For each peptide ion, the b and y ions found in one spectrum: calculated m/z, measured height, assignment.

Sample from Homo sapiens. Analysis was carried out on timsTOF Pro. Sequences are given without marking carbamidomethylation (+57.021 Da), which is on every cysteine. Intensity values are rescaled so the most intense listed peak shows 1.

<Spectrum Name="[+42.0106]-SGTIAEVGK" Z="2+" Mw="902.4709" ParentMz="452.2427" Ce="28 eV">
<mz>432.2453 503.2824 616.3665 717.4141 774.4356</mz>
<intensity>0.42 1.00 0.91 0.59 0.04</intensity>
<label>"y(4)" "y(5)" "y(6)" "y(7)" "y(8)"</label>
</Spectrum>

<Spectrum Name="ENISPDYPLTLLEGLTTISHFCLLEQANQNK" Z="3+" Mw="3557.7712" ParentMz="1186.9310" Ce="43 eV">
<mz>357.1768 444.2089 541.2617 574.2944 702.3529 819.3519 916.4047 1215.1283 1217.5942 1265.6521 1452.2522 1601.8081</mz>
<intensity>0.61 1.00 0.50 0.56 0.58 0.61 0.55 0.48 0.68 0.57 0.07 0.61</intensity>
<label>"b(3)" "b(4)" "b(5)" "y(5)" "y(6)" "b(7)" "b(8)" "y(21)^2" "y(10)" "y(22)^2" "y(25)^2" "y(28)^2"</label>
</Spectrum>

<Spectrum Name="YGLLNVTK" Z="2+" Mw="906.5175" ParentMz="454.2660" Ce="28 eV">
<mz>447.2602 461.2718 574.3559 687.4399 744.4614</mz>
<intensity>0.98 0.84 1.00 0.99 0.69</intensity>
<label>"b(4)" "y(4)" "y(5)" "y(6)" "y(7)"</label>
</Spectrum>

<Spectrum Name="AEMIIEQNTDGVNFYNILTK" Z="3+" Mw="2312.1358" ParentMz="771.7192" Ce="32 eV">
<mz>248.1605 332.1275 361.2445 445.2115 556.3110 558.2956 588.3715 687.3382 692.8590 751.4349 815.3968 878.4310 898.5033 1012.5462 1168.6361 1202.5358</mz>
<intensity>0.92 1.00 0.59 0.78 0.74 0.73 0.70 0.77 0.81 0.61 0.79 0.95 0.50 0.40 0.73 0.53</intensity>
<label>"y(2)" "b(3)" "y(3)" "b(4)" "y(9)^2" "b(5)" "y(5)" "b(6)" "y(12)^2" "y(6)" "b(7)" "y(15)^2" "y(7)" "y(8)" "y(10)" "b(11)"</label>
</Spectrum>

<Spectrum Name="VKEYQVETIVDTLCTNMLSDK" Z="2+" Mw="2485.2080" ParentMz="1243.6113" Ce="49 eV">
<mz>349.1718 707.3392 747.4036 876.4462 1090.5779 1182.5493 1304.6732</mz>
<intensity>0.63 0.40 0.16 0.54 1.00 0.38 0.25</intensity>
<label>"y(3)" "y(6)" "b(6)" "b(7)" "b(9)" "y(10)" "b(11)"</label>
</Spectrum>